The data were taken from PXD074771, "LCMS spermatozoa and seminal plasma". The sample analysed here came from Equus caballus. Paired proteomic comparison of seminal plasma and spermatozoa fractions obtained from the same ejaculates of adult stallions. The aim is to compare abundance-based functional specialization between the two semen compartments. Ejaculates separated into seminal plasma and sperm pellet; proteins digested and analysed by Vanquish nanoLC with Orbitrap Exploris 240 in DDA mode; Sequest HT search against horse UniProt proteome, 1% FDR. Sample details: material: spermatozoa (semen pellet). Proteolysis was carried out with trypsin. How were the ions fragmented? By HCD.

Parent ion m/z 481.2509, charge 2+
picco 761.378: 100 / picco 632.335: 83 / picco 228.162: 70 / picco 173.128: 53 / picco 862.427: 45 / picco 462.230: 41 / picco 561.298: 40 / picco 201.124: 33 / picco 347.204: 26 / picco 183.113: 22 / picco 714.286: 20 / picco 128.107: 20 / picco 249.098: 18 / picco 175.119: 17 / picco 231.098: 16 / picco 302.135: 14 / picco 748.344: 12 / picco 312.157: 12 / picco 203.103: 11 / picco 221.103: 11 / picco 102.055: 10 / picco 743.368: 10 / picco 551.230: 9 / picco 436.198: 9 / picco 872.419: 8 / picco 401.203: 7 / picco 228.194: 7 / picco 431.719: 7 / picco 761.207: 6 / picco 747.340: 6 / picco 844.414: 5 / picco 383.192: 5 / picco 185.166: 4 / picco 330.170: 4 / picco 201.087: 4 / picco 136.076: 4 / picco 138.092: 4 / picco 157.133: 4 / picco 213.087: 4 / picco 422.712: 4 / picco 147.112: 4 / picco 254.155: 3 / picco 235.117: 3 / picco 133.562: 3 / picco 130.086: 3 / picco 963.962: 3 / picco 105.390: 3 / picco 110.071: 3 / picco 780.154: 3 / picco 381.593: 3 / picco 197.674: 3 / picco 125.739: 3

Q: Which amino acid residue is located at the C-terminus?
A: R = arginine.

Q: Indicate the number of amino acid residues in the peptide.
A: The peptide has 9 residues.

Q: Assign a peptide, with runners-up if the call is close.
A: VTEAVDATR
Assignment confidence: 99%

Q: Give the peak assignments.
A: [(102.055, "E immonium"), (173.128, "a2"), (175.119, "y1"), (183.113, "b2-18"), (201.087, "EA internal"), (201.124, "b2"), (203.103, "TE-28 internal"), (213.087, "TE-18 internal"), (231.098, "TE internal"), (302.135, "TEA internal"), (312.157, "b3-18"), (330.170, "b3"), (347.204, "y3"), (383.192, "b4-18"), (401.203, "b4"), (422.712, "y8-18^2+"), (431.719, "y8^2+"), (462.230, "y4"), (561.298, "y5"), (632.335, "y6"), (743.368, "y7-18"), (761.378, "y7"), (844.414, "y8-18"), (862.427, "y8")]

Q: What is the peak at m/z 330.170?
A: The ion b3 accounts for m/z 330.170: the first 3 residues (VTE), charge 1+.

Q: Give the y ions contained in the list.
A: y1, y3, y4, y5, y6, y7 and y8.

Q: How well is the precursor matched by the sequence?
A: -0.4 ppm, based on a calculated m/z of 481.2511.

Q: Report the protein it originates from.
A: Perilipin 3 (PLIN3, A0A9L0SRM1), residues 253 to 261.